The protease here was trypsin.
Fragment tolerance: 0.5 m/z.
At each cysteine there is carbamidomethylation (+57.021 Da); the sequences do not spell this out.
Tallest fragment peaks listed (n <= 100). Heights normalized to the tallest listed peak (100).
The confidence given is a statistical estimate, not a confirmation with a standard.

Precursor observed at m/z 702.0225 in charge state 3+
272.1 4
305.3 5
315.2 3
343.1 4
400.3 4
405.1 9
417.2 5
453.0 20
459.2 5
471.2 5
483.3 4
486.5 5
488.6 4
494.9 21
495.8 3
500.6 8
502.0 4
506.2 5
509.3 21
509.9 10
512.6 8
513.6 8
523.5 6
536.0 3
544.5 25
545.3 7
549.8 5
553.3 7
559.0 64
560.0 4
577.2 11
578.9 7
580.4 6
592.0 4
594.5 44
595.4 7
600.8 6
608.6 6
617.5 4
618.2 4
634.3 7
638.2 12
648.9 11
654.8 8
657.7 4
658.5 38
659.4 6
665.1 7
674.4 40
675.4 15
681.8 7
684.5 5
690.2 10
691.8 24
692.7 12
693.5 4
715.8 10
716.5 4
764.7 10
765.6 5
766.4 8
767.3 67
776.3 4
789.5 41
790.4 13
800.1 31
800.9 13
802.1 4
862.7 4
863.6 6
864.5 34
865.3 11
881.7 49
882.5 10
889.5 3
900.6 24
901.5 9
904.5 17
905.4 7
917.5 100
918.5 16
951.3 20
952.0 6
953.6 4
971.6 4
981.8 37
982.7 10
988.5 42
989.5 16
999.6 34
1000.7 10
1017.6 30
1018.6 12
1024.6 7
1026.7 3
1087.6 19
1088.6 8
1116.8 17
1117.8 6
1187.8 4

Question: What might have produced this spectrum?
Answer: AAEAYAQAIVAQDPNSATGKK
Confidence: 99%

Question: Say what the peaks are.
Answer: y9+ 917.5; y10++ 523.5; y11+ 1116.8; y11++ 559.0; y12++ 608.6; y13++ 665.1; y15++ 764.7; y16++ 800.1; y17++ 881.7; y19++ 981.8; b3+ 272.1; b4+ 343.1; b5+ 506.2; b6+ 577.2; b8+ 776.3; b9+ 889.5; b10+ 988.5; b10++ 494.9; b12++ 594.5; y9+ 13C 918.5; b10+ 13C 989.5; y11+ 13C 1117.8

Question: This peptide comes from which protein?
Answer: Autolysin (P31178), residues 320 to 340 (shared; other genes: 2).

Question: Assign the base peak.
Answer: The ion observed at m/z 917.5 is y9+. It represents the last 9 residues (DPNSATGKK), charge 1+.

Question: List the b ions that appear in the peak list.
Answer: b3, b4, b5, b6, b8, b9, b10 and b12.